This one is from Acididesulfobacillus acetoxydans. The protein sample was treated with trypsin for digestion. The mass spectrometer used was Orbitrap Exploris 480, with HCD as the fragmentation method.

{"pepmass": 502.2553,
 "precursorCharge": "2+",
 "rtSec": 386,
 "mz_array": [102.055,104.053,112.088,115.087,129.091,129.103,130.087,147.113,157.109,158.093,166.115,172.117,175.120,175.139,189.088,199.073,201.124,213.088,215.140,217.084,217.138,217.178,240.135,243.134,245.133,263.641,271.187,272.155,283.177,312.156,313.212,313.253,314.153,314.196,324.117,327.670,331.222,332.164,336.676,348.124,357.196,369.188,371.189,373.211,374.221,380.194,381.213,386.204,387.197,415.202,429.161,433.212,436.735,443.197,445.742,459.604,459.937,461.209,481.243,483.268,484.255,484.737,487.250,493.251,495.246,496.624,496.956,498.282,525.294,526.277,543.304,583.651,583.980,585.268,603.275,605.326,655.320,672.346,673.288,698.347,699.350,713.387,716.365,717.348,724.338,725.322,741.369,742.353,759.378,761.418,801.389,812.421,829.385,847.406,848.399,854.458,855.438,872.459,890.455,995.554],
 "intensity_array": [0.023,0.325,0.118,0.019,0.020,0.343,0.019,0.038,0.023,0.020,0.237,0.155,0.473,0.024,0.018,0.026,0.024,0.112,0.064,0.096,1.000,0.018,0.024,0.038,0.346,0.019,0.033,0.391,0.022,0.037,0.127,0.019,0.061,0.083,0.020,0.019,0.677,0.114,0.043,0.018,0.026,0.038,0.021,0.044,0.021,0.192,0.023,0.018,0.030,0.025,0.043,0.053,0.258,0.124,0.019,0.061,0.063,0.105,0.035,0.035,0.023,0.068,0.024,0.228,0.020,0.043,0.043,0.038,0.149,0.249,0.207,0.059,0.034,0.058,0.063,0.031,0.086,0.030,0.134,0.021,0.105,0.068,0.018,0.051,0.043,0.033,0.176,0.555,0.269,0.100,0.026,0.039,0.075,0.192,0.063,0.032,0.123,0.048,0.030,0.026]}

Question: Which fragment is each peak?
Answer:
mz,ion
102.055,immonium E
104.053,immonium M
112.088,immonium R-NH3
157.109,y1-H2O
158.093,y1-NH3
175.120,y1
189.088,int(SE-CO)
199.073,int(SE-H2O)
201.124,int(LS)
213.088,int(PD)
217.084,int(SE)
217.138,a2
245.133,b2
263.641,y4-NH3 2+
272.155,y4 2+
313.212,y2-H2O
314.153,b3-H2O
314.196,y2-NH3
327.670,y5-H2O 2+
331.222,y2
332.164,b3
336.676,y5 2+
369.188,int(PDR)
371.189,y6-H2O 2+
380.194,y6 2+
415.202,b7 2+
429.161,int(SEPD)
433.212,a4
436.735,y7 2+
443.197,b4-H2O
461.209,b4
493.251,precursor-H2O 2+
525.294,y4-H2O
526.277,y4-NH3
543.304,y4
655.320,y5-NH3
672.346,y5
673.288,b6
741.369,y6-H2O
742.353,y6-NH3
759.378,y6
829.385,b7
854.458,y7-H2O
855.438,y7-NH3
872.459,y7

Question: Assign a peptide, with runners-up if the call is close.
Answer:
- MLSEPDRR 0.99

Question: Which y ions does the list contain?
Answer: y1, y2, y4, y5, y6 and y7.

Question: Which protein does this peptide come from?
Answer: AsnC protein (DEACI_1966, A0A8S0WGX5), residues 1 to 8.